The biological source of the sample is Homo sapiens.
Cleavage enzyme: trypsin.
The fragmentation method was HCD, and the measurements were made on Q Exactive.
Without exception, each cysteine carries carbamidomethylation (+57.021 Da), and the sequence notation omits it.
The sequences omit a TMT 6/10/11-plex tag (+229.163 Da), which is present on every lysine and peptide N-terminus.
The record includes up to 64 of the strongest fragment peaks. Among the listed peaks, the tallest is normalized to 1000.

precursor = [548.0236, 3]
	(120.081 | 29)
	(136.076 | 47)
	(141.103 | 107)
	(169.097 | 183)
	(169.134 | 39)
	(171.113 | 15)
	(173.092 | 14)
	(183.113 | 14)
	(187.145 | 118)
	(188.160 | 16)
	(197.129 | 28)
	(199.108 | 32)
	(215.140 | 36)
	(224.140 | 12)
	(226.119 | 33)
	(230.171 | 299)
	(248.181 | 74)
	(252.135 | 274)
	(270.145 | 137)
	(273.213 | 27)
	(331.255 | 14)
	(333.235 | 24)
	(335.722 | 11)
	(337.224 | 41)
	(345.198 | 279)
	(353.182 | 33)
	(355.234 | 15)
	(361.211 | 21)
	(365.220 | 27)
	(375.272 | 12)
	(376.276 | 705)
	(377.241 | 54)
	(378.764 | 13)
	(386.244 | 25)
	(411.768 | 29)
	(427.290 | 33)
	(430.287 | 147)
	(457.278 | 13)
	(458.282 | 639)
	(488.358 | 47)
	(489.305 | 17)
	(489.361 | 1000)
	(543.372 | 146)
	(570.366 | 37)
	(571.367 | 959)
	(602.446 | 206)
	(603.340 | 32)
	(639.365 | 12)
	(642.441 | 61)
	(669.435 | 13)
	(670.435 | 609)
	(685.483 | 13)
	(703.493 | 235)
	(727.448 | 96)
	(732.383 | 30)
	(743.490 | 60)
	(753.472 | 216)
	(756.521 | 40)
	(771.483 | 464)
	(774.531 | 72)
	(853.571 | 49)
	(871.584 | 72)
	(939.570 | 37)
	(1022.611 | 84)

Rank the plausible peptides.
DLIVTPATILK - 0.99

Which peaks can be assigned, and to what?
m/z 489.361: y2
m/z 571.367: b3
m/z 376.276: y1
m/z 458.282: b2
m/z 670.435: b4
m/z 771.483: b5
m/z 230.171: cleaved tag
m/z 345.198: b1
m/z 252.135: int TPA-H2O
m/z 703.493: y4
m/z 753.472: b5-H2O
m/z 602.446: y3
m/z 169.097: int PA
m/z 430.287: a2
m/z 543.372: a3
m/z 270.145: int TPA
m/z 187.145: int TI-CO
m/z 141.103: int PA-CO
m/z 1022.611: b8-H2O
m/z 774.531: y5
m/z 871.584: y6
m/z 642.441: a4
m/z 743.490: a5
m/z 853.571: y6-H2O
m/z 756.521: y5-H2O
m/z 939.570: b7
m/z 215.140: int TI
m/z 427.290: y6-H2O(2+)
m/z 199.108: int TP
m/z 197.129: int TI-H2O
m/z 171.113: int TP-CO
m/z 173.092: int AT
m/z 378.764: y5-H2O(2+)
m/z 685.483: y4-H2O

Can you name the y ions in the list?
y1, y2, y3, y4, y5 and y6.

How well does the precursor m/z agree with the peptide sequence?
Calculated m/z 548.0234 implies an error of +0.4 ppm.

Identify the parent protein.
Branched-chain-amino-acid aminotransferase, cytosolic (BCAT1, P54687), residues 29 to 39.